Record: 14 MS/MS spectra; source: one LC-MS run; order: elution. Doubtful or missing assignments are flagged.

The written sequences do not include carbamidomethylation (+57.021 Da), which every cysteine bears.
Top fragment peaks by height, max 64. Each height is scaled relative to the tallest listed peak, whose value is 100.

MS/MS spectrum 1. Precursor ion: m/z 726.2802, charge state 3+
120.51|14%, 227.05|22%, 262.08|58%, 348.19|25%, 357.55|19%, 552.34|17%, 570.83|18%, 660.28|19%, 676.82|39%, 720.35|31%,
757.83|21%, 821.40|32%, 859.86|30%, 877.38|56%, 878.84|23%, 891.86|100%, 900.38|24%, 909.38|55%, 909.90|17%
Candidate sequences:
  TCSS[Phospho]M[Oxidation]TSHGSSHTSGVESGGK (confidence 0.25)
  TCS[Phospho]SM[Oxidation]TSHGSSHTSGVESGGK (confidence 0.20)
  TCSSM[Oxidation]TS[Phospho]HGSSHTSGVESGGK (confidence 0.15)
  TCSSM[Oxidation]TSHGS[Phospho]SHTSGVESGGK (confidence 0.15)
Fragment matches (first sequence):
120.51|14% = ?, 227.05|22% = ?, 262.08|58% = b2, 348.19|25% = y4, 357.55|19% = ?, 552.34|17% = ?, 570.83|18% = ?, 660.28|19% = ?, 676.82|39% = ?, 720.35|31% = y8,
757.83|21% = y16(2+), 821.40|32% = y9, 859.86|30% = ?, 877.38|56% = ?, 878.84|23% = ?, 891.86|100% = ?, 900.38|24% = ?, 909.38|55% = y19-98(2+), 909.90|17% = ?

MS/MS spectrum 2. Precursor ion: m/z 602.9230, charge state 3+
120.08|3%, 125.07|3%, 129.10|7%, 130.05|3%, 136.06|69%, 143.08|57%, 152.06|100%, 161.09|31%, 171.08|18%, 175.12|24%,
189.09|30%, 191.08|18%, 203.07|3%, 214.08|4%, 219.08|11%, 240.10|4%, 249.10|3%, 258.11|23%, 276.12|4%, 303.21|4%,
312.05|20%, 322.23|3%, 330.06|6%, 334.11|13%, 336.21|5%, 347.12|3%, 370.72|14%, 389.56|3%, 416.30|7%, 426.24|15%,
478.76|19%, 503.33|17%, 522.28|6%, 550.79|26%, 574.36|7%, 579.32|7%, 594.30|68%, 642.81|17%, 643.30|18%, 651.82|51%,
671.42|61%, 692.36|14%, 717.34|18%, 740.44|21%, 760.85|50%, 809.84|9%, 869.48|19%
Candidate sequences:
  STSMDSGSSES[Phospho]PASLKR (confidence 0.99)
Mass error: -1.7 ppm | Intensity explained: 64% | Bond coverage: 9 of 16
Fragment matches:
120.08|3% = ?, 125.07|3% = ?, 129.10|7% = ?, 130.05|3% = ?, 136.06|69% = ?, 143.08|57% = ?, 152.06|100% = ?, 161.09|31% = a2, 171.08|18% = b2-18, 175.12|24% = y1,
189.09|30% = b2, 191.08|18% = internal SM-28, 203.07|3% = internal DS, 214.08|4% = ?, 219.08|11% = internal SM, 240.10|4% = ?, 249.10|3% = ?, 258.11|23% = b3-18, 276.12|4% = b3, 303.21|4% = y2,
312.05|20% = ?, 322.23|3% = ?, 330.06|6% = ?, 334.11|13% = internal SMD, 336.21|5% = y6(2+), 347.12|3% = internal DSGS, 370.72|14% = y7-98(2+), 389.56|3% = ?, 416.30|7% = y3, 426.24|15% = ?,
478.76|19% = y9-98(2+), 503.33|17% = y4, 522.28|6% = y10-98(2+), 550.79|26% = y11-98(2+), 574.36|7% = y5, 579.32|7% = ?, 594.30|68% = y12-98(2+), 642.81|17% = ?, 643.30|18% = y12(2+), 651.82|51% = y13-98(2+),
671.42|61% = y6, 692.36|14% = ?, 717.34|18% = y14-98(2+), 740.44|21% = y7-98, 760.85|50% = y15-98(2+), 809.84|9% = y15(2+), 869.48|19% = y8-98

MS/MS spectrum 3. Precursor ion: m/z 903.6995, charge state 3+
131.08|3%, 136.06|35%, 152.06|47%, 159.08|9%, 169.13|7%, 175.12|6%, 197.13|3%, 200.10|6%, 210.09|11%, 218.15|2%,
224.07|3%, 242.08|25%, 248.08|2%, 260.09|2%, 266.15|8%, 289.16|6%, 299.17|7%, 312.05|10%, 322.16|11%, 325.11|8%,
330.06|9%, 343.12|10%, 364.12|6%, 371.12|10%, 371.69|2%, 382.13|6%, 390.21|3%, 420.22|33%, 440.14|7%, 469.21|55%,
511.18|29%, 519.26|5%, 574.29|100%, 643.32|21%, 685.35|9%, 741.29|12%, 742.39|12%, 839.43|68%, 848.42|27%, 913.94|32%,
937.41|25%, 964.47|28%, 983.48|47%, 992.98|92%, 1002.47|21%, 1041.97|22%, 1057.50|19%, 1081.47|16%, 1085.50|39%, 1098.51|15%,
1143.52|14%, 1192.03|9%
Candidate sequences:
  ASS[Phospho]DGEGTMSRPASVDGSPVS[Phospho]PSTNR (confidence 0.95)
Mass error: -0.7 ppm | Intensity explained: 72% | Bond coverage: 9 of 25
Fragment matches:
131.08|3% = a2, 136.06|35% = ?, 152.06|47% = ?, 159.08|9% = b2, 169.13|7% = internal PV-28, 175.12|6% = y1, 197.13|3% = internal PV, 200.10|6% = ?, 210.09|11% = ?, 218.15|2% = ?,
224.07|3% = ?, 242.08|25% = internal DGS-18, 248.08|2% = ?, 260.09|2% = internal DGS, 266.15|8% = ?, 289.16|6% = y2, 299.17|7% = ?, 312.05|10% = ?, 322.16|11% = y6-98(2+), 325.11|8% = ?,
330.06|9% = ?, 343.12|10% = b4-98, 364.12|6% = internal PVS[Phospho], 371.12|10% = ?, 371.69|2% = y7-98(2+), 382.13|6% = ?, 390.21|3% = y3, 420.22|33% = y8-98(2+), 440.14|7% = ?, 469.21|55% = y8(2+),
511.18|29% = ?, 519.26|5% = ?, 574.29|100% = y5, 643.32|21% = y6-98, 685.35|9% = ?, 741.29|12% = y6, 742.39|12% = y7-98, 839.43|68% = y8-98, 848.42|27% = y17-98(2+), 913.94|32% = y18-98(2+),
937.41|25% = y8, 964.47|28% = y19-98(2+), 983.48|47% = y10-98, 992.98|92% = y20-98(2+), 1002.47|21% = ?, 1041.97|22% = y20(2+), 1057.50|19% = y21-98(2+), 1081.47|16% = y10, 1085.50|39% = ?, 1098.51|15% = y11-98,
1143.52|14% = y23-98(2+), 1192.03|9% = ?

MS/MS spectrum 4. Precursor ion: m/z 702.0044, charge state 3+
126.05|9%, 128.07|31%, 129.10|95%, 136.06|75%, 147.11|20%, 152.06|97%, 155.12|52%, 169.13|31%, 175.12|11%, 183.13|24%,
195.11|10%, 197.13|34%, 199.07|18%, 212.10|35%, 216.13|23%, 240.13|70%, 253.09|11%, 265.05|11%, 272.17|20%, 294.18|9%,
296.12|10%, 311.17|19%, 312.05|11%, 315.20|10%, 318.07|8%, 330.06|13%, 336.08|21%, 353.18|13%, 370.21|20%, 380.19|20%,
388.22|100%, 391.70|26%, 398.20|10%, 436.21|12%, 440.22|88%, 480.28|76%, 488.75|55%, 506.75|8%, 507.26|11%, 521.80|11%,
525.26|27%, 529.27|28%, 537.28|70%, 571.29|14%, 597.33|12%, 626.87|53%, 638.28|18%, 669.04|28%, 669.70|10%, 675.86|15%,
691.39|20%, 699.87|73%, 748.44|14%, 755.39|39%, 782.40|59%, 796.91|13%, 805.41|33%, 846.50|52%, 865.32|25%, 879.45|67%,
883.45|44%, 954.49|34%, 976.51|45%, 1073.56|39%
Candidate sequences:
  S[Phospho]EPLPPSATAPPPPGPMQPR (confidence 0.45)
  SEPLPPS[Phospho]ATAPPPPGPMQPR (confidence 0.30)
  SEPLPPSAT[Phospho]APPPPGPMQPR (confidence 0.10)
Fragment matches (first sequence):
126.05|9% = ?, 128.07|31% = ?, 129.10|95% = ?, 136.06|75% = ?, 147.11|20% = ?, 152.06|97% = ?, 155.12|52% = ?, 169.13|31% = ?, 175.12|11% = y1, 183.13|24% = ?,
195.11|10% = ?, 197.13|34% = ?, 199.07|18% = b2-98, 212.10|35% = ?, 216.13|23% = ?, 240.13|70% = ?, 253.09|11% = ?, 265.05|11% = ?, 272.17|20% = y2, 294.18|9% = ?,
296.12|10% = b3-98, 311.17|19% = ?, 312.05|11% = ?, 315.20|10% = ?, 318.07|8% = ?, 330.06|13% = ?, 336.08|21% = ?, 353.18|13% = internal PPSA, 370.21|20% = ?, 380.19|20% = ?,
388.22|100% = ?, 391.70|26% = y7(2+), 398.20|10% = ?, 436.21|12% = ?, 440.22|88% = y8(2+), 480.28|76% = ?, 488.75|55% = y9(2+), 506.75|8% = ?, 507.26|11% = ?, 521.80|11% = ?,
525.26|27% = internal PPSATA, 529.27|28% = ?, 537.28|70% = y10(2+), 571.29|14% = ?, 597.33|12% = ?, 626.87|53% = ?, 638.28|18% = ?, 669.04|28% = ?, 669.70|10% = ?, 675.86|15% = ?,
691.39|20% = ?, 699.87|73% = ?, 748.44|14% = ?, 755.39|39% = ?, 782.40|59% = y7, 796.91|13% = ?, 805.41|33% = ?, 846.50|52% = ?, 865.32|25% = ?, 879.45|67% = y8,
883.45|44% = ?, 954.49|34% = ?, 976.51|45% = ?, 1073.56|39% = y10

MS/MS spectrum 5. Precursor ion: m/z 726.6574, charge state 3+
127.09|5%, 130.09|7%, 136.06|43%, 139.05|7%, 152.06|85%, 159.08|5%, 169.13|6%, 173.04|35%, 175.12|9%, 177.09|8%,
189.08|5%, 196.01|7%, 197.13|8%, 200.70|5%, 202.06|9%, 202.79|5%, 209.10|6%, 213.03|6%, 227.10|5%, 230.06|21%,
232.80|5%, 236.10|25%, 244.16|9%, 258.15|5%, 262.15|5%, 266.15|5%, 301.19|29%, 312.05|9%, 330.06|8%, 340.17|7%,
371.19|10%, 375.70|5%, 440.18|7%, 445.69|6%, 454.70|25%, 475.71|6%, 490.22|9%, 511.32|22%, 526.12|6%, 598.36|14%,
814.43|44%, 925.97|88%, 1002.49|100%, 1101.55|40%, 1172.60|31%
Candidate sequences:
  S[Phospho]CPETLTHAVGMSESPIGPK (confidence 0.90)
Mass error: -1.4 ppm | Intensity explained: 56% | Bond coverage: 9 of 19 | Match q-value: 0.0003
Fragment matches:
127.09|5% = ?, 130.09|7% = y1-17, 136.06|43% = ?, 139.05|7% = ?, 152.06|85% = ?, 159.08|5% = ?, 169.13|6% = ?, 173.04|35% = ?, 175.12|9% = ?, 177.09|8% = ?,
189.08|5% = ?, 196.01|7% = ?, 197.13|8% = ?, 200.70|5% = ?, 202.06|9% = ?, 202.79|5% = ?, 209.10|6% = internal HA, 213.03|6% = ?, 227.10|5% = internal PE, 230.06|21% = b2-98,
232.80|5% = ?, 236.10|25% = ?, 244.16|9% = y2, 258.15|5% = ?, 262.15|5% = ?, 266.15|5% = ?, 301.19|29% = y3, 312.05|9% = ?, 330.06|8% = ?, 340.17|7% = ?,
371.19|10% = ?, 375.70|5% = ?, 440.18|7% = ?, 445.69|6% = ?, 454.70|25% = b8-98(2+), 475.71|6% = ?, 490.22|9% = b9-98(2+), 511.32|22% = y5, 526.12|6% = ?, 598.36|14% = y6,
814.43|44% = y8, 925.97|88% = y18(2+), 1002.49|100% = y10, 1101.55|40% = y11, 1172.60|31% = y12

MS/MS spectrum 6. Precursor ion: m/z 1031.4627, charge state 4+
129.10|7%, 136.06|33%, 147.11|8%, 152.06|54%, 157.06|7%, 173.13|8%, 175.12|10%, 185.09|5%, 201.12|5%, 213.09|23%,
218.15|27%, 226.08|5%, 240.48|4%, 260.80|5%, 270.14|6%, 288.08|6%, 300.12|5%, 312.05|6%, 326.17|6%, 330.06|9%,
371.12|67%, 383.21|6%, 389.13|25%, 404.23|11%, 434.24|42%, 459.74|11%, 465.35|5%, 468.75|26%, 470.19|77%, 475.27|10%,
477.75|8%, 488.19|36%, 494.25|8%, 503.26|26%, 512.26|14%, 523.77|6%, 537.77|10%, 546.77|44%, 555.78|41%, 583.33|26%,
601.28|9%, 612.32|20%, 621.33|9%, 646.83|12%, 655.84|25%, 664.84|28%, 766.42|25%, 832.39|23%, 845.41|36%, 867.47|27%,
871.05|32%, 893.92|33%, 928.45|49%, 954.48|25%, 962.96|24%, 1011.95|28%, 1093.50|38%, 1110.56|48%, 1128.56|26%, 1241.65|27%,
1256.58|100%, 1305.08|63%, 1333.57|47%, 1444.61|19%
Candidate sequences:
  RPPSQSLTSSSLSSPDIFDS[Phospho]PS[Phospho]PEEDKEEHISLAHR (confidence 0.85)
Mass error: -1.0 ppm | Intensity explained: 36% | Bond coverage: 10 of 35
Fragment matches:
129.10|7% = ?, 136.06|33% = ?, 147.11|8% = ?, 152.06|54% = ?, 157.06|7% = ?, 173.13|8% = ?, 175.12|10% = y1, 185.09|5% = ?, 201.12|5% = ?, 213.09|23% = ?,
218.15|27% = ?, 226.08|5% = ?, 240.48|4% = ?, 260.80|5% = ?, 270.14|6% = ?, 288.08|6% = ?, 300.12|5% = internal SPD, 312.05|6% = ?, 326.17|6% = internal PDI, 330.06|9% = ?,
371.12|67% = ?, 383.21|6% = y3, 389.13|25% = ?, 404.23|11% = ?, 434.24|42% = b8(2+), 459.74|11% = ?, 465.35|5% = ?, 468.75|26% = b9-18(2+), 470.19|77% = ?, 475.27|10% = ?,
477.75|8% = b9(2+), 488.19|36% = ?, 494.25|8% = ?, 503.26|26% = ?, 512.26|14% = b10-18(2+), 523.77|6% = ?, 537.77|10% = y9-17(2+), 546.77|44% = ?, 555.78|41% = b11-18(2+), 583.33|26% = y5,
601.28|9% = ?, 612.32|20% = b12-18(2+), 621.33|9% = b12(2+), 646.83|12% = ?, 655.84|25% = b13-18(2+), 664.84|28% = b13(2+), 766.42|25% = b7, 832.39|23% = ?, 845.41|36% = y14(2+), 867.47|27% = b8,
871.05|32% = ?, 893.92|33% = ?, 928.45|49% = y16-98(2+), 954.48|25% = ?, 962.96|24% = ?, 1011.95|28% = y17-98(2+), 1093.50|38% = ?, 1110.56|48% = b11-18, 1128.56|26% = b11, 1241.65|27% = b12,
1256.58|100% = ?, 1305.08|63% = ?, 1333.57|47% = ?, 1444.61|19% = ?

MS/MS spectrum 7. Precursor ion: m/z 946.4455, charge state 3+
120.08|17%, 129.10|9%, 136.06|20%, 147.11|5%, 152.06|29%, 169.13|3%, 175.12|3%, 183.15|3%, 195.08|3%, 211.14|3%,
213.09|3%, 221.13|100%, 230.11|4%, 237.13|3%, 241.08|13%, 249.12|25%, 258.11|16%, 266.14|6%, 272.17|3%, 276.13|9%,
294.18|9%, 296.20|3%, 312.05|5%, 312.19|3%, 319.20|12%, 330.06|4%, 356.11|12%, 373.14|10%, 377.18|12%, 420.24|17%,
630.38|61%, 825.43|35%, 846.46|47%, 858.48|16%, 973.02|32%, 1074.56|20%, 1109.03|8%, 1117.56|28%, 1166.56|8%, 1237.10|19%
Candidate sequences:
  TFQEDSSPVVHQS[Phospho]LQEVSEPLTATK (confidence 0.98)
Mass error: -0.7 ppm | Intensity explained: 76% | Bond coverage: 10 of 24
Fragment matches:
120.08|17% = imm(F), 129.10|9% = y1-18, 136.06|20% = ?, 147.11|5% = y1, 152.06|29% = ?, 169.13|3% = ?, 175.12|3% = ?, 183.15|3% = internal PL-28, 195.08|3% = ?, 211.14|3% = internal PL,
213.09|3% = ?, 221.13|100% = a2, 230.11|4% = internal QE-28, 237.13|3% = internal VH, 241.08|13% = ?, 249.12|25% = b2, 258.11|16% = internal QE, 266.14|6% = ?, 272.17|3% = ?, 276.13|9% = internal FQ,
294.18|9% = ?, 296.20|3% = internal PVV, 312.05|5% = ?, 312.19|3% = ?, 319.20|12% = y3, 330.06|4% = ?, 356.11|12% = ?, 373.14|10% = internal QED, 377.18|12% = b3, 420.24|17% = y4,
630.38|61% = y6, 825.43|35% = y15-98(2+), 846.46|47% = y8, 858.48|16% = ?, 973.02|32% = y18-98(2+), 1074.56|20% = y10, 1109.03|8% = y20(2+), 1117.56|28% = y21-98(2+), 1166.56|8% = y21(2+), 1237.10|19% = ?

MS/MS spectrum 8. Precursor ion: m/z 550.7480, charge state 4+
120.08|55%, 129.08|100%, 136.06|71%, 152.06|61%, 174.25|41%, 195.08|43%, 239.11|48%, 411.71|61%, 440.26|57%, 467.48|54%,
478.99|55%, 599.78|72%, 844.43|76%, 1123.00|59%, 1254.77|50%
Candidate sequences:
  HTFS[Phospho]GVASVESSSGEAFHVGK (confidence 0.40)
  HTFSGVAS[Phospho]VESSSGEAFHVGK (confidence 0.15)
Fragment matches (first sequence):
120.08|55% = imm(F), 129.08|100% = ?, 136.06|71% = ?, 152.06|61% = ?, 174.25|41% = ?, 195.08|43% = ?, 239.11|48% = b2, 411.71|61% = ?, 440.26|57% = y4, 467.48|54% = ?,
478.99|55% = ?, 599.78|72% = ?, 844.43|76% = y8, 1123.00|59% = ?, 1254.77|50% = ?

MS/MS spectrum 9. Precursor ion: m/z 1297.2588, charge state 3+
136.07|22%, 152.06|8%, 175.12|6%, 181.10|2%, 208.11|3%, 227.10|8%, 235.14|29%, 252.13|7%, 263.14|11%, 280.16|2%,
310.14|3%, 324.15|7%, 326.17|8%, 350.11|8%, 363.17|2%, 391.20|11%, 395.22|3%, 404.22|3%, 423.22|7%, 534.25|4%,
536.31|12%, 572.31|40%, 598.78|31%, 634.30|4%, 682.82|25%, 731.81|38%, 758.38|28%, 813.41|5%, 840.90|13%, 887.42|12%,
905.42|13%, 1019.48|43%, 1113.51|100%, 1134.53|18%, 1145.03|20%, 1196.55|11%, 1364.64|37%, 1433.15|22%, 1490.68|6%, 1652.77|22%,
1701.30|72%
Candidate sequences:
  YVQPPEVIGPMRPEQFSDEVEPAT[Phospho]PEEGEPATQR (confidence 0.90)
Mass error: -0.2 ppm | Intensity explained: 77% | Bond coverage: 10 of 33 | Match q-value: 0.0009
Fragment matches:
136.07|22% = imm(Y), 152.06|8% = ?, 175.12|6% = y1, 181.10|2% = ?, 208.11|3% = ?, 227.10|8% = internal PE, 235.14|29% = a2, 252.13|7% = ?, 263.14|11% = b2, 280.16|2% = ?,
310.14|3% = ?, 324.15|7% = internal PPE, 326.17|8% = internal PEV, 350.11|8% = internal PAT[Phospho], 363.17|2% = internal QFS, 391.20|11% = b3, 395.22|3% = ?, 404.22|3% = y3, 423.22|7% = internal PPEV, 534.25|4% = ?,
536.31|12% = internal PPEVI, 572.31|40% = y5, 598.78|31% = y11-98(2+), 634.30|4% = y12-98(2+), 682.82|25% = y13-98(2+), 731.81|38% = y13(2+), 758.38|28% = y7, 813.41|5% = b7, 840.90|13% = ?, 887.42|12% = y8,
905.42|13% = ?, 1019.48|43% = ?, 1113.51|100% = y10, 1134.53|18% = ?, 1145.03|20% = ?, 1196.55|11% = y11-98, 1364.64|37% = y13-98, 1433.15|22% = ?, 1490.68|6% = ?, 1652.77|22% = y30-98(2+),
1701.30|72% = y31-98(2+)

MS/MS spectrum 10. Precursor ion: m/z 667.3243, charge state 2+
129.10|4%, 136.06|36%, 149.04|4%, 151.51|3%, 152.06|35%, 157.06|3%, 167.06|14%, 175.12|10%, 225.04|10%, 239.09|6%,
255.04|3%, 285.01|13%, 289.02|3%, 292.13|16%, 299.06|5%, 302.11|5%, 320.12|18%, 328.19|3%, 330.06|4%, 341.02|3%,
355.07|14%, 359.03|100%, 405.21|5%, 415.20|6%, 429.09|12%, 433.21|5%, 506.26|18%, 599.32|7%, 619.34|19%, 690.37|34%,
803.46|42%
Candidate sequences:
  SS[Phospho]YLLAITTER (confidence 0.75)
  S[Phospho]SYLLAITTER (confidence 0.25)
Fragment matches (first sequence):
129.10|4% = ?, 136.06|36% = ?, 149.04|4% = ?, 151.51|3% = ?, 152.06|35% = ?, 157.06|3% = b2-98, 167.06|14% = ?, 175.12|10% = y1, 225.04|10% = ?, 239.09|6% = ?,
255.04|3% = b2, 285.01|13% = ?, 289.02|3% = ?, 292.13|16% = ?, 299.06|5% = ?, 302.11|5% = ?, 320.12|18% = b3-98, 328.19|3% = ?, 330.06|4% = ?, 341.02|3% = ?,
355.07|14% = ?, 359.03|100% = ?, 405.21|5% = y3, 415.20|6% = ?, 429.09|12% = ?, 433.21|5% = b4-98, 506.26|18% = y4, 599.32|7% = ?, 619.34|19% = y5, 690.37|34% = y6,
803.46|42% = y7

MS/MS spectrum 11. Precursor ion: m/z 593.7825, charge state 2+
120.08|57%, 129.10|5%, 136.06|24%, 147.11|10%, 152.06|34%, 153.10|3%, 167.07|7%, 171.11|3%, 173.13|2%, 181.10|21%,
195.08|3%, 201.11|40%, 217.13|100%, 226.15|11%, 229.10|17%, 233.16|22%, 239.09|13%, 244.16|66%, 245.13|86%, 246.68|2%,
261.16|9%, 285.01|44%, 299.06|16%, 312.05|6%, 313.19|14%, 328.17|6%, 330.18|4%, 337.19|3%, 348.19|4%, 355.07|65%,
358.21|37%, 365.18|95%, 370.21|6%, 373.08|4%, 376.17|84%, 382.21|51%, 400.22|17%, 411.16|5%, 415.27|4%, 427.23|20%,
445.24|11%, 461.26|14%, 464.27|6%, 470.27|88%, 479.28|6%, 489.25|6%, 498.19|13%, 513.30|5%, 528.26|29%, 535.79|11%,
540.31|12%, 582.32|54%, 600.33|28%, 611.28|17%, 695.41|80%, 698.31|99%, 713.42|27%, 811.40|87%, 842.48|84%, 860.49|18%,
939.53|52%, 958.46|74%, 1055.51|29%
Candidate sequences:
  MPFLSISS[Phospho]PK (confidence 0.99)
Mass error: -0.0 ppm | Intensity explained: 45% | Bond coverage: 9 of 9 | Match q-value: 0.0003
Fragment matches:
120.08|57% = imm(F), 129.10|5% = y1-18, 136.06|24% = ?, 147.11|10% = y1, 152.06|34% = ?, 153.10|3% = ?, 167.07|7% = ?, 171.11|3% = ?, 173.13|2% = ?, 181.10|21% = ?,
195.08|3% = ?, 201.11|40% = a2, 217.13|100% = ?, 226.15|11% = y2-18, 229.10|17% = b2, 233.16|22% = ?, 239.09|13% = ?, 244.16|66% = y2, 245.13|86% = ?, 246.68|2% = ?,
261.16|9% = ?, 285.01|44% = ?, 299.06|16% = ?, 312.05|6% = ?, 313.19|14% = y3-98, 328.17|6% = ?, 330.18|4% = internal FLS-18, 337.19|3% = ?, 348.19|4% = internal FLS, 355.07|65% = ?,
358.21|37% = internal PFL, 365.18|95% = ?, 370.21|6% = ?, 373.08|4% = ?, 376.17|84% = b3, 382.21|51% = ?, 400.22|17% = y4-98, 411.16|5% = y3, 415.27|4% = ?, 427.23|20% = ?,
445.24|11% = internal PFLS, 461.26|14% = a4, 464.27|6% = ?, 470.27|88% = ?, 479.28|6% = y9-98(2+), 489.25|6% = b4, 498.19|13% = y4, 513.30|5% = y5-98, 528.26|29% = y9(2+), 535.79|11% = ?,
540.31|12% = ?, 582.32|54% = ?, 600.33|28% = y6-98, 611.28|17% = y5, 695.41|80% = ?, 698.31|99% = y6, 713.42|27% = y7-98, 811.40|87% = y7, 842.48|84% = ?, 860.49|18% = y8-98,
939.53|52% = ?, 958.46|74% = y8, 1055.51|29% = y9

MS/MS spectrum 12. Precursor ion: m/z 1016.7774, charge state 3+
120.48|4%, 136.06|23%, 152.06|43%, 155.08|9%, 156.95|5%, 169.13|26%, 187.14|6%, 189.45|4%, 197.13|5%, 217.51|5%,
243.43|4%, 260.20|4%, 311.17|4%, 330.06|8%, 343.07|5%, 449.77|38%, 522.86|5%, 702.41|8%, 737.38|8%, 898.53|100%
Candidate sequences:
  TLENS[Phospho]PISS[Phospho]CDTSDTEGPVPVNSAAVLK (confidence 0.10)
  TLENS[Phospho]PISSCDTS[Phospho]DTEGPVPVNSAAVLK (confidence 0.10)
  TLENS[Phospho]PIS[Phospho]SCDTSDTEGPVPVNSAAVLK (confidence 0.10)
  TLENS[Phospho]PISSCDTSDT[Phospho]EGPVPVNSAAVLK (confidence 0.05)
Fragment matches (first sequence):
120.48|4% = ?, 136.06|23% = ?, 152.06|43% = ?, 155.08|9% = internal GP, 156.95|5% = ?, 169.13|26% = ?, 187.14|6% = a2, 189.45|4% = ?, 197.13|5% = b2-18, 217.51|5% = ?,
243.43|4% = ?, 260.20|4% = y2, 311.17|4% = internal PVN, 330.06|8% = ?, 343.07|5% = ?, 449.77|38% = y9(2+), 522.86|5% = ?, 702.41|8% = y7, 737.38|8% = b7-98, 898.53|100% = y9

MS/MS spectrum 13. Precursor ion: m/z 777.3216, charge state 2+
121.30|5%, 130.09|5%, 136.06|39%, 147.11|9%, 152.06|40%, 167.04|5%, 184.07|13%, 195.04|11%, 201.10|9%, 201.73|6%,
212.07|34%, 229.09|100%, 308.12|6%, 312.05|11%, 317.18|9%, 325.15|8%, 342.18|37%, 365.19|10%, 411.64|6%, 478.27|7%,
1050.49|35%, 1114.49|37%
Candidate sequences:
  NNLSAS[Phospho]M[Oxidation]FDLSMK (confidence 0.70)
  NNLS[Phospho]ASM[Oxidation]FDLSMK (confidence 0.20)
Fragment matches (first sequence):
121.30|5% = ?, 130.09|5% = y1-17, 136.06|39% = ?, 147.11|9% = y1, 152.06|40% = ?, 167.04|5% = ?, 184.07|13% = ?, 195.04|11% = ?, 201.10|9% = a2, 201.73|6% = ?,
212.07|34% = b2-17, 229.09|100% = b2, 308.12|6% = ?, 312.05|11% = ?, 317.18|9% = ?, 325.15|8% = b3-17, 342.18|37% = b3, 365.19|10% = y3, 411.64|6% = ?, 478.27|7% = y4,
1050.49|35% = ?, 1114.49|37% = y10-98

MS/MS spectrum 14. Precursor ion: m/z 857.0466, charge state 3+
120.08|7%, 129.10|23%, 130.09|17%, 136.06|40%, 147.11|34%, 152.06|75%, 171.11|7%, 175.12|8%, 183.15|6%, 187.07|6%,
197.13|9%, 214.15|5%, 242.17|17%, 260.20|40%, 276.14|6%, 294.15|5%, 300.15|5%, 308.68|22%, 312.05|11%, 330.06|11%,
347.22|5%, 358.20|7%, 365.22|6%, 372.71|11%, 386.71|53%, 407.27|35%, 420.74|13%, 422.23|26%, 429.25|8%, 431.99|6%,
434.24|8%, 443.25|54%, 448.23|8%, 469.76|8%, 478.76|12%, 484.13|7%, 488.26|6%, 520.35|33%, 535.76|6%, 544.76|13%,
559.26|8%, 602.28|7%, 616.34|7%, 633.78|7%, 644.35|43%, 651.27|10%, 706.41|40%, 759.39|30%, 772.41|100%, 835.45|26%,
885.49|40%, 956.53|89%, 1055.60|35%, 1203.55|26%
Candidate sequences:
  LNTMS[Phospho]KFTFTDCT[Phospho]RFDALIK (confidence 0.25)
  LNT[Phospho]MSKFTFTDCT[Phospho]RFDALIK (confidence 0.15)
  LNTMSKFTFT[Phospho]DCT[Phospho]RFDALIK (confidence 0.10)
  LNTMSKFT[Phospho]FTDCT[Phospho]RFDALIK (confidence 0.05)
Fragment matches (first sequence):
120.08|7% = imm(F), 129.10|23% = y1-18, 130.09|17% = y1-17, 136.06|40% = ?, 147.11|34% = y1, 152.06|75% = ?, 171.11|7% = ?, 175.12|8% = ?, 183.15|6% = ?, 187.07|6% = ?,
197.13|9% = ?, 214.15|5% = ?, 242.17|17% = ?, 260.20|40% = y2, 276.14|6% = ?, 294.15|5% = ?, 300.15|5% = ?, 308.68|22% = ?, 312.05|11% = ?, 330.06|11% = ?,
347.22|5% = ?, 358.20|7% = ?, 365.22|6% = ?, 372.71|11% = ?, 386.71|53% = ?, 407.27|35% = ?, 420.74|13% = ?, 422.23|26% = ?, 429.25|8% = ?, 431.99|6% = ?,
434.24|8% = ?, 443.25|54% = ?, 448.23|8% = ?, 469.76|8% = ?, 478.76|12% = ?, 484.13|7% = ?, 488.26|6% = ?, 520.35|33% = ?, 535.76|6% = ?, 544.76|13% = ?,
559.26|8% = ?, 602.28|7% = y9(2+), 616.34|7% = ?, 633.78|7% = ?, 644.35|43% = ?, 651.27|10% = ?, 706.41|40% = y6, 759.39|30% = ?, 772.41|100% = ?, 835.45|26% = ?,
885.49|40% = ?, 956.53|89% = ?, 1055.60|35% = ?, 1203.55|26% = y9

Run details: Biological source: Homo sapiens. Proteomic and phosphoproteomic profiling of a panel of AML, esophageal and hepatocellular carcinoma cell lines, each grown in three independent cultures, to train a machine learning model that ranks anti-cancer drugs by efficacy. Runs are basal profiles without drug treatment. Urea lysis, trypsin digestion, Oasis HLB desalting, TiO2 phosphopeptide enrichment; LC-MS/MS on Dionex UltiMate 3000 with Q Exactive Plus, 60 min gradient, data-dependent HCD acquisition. Recorded for this sample: material: cancer cell line. Proteolysis was carried out with trypsin. The mass spectrometer was Q Exactive Plus.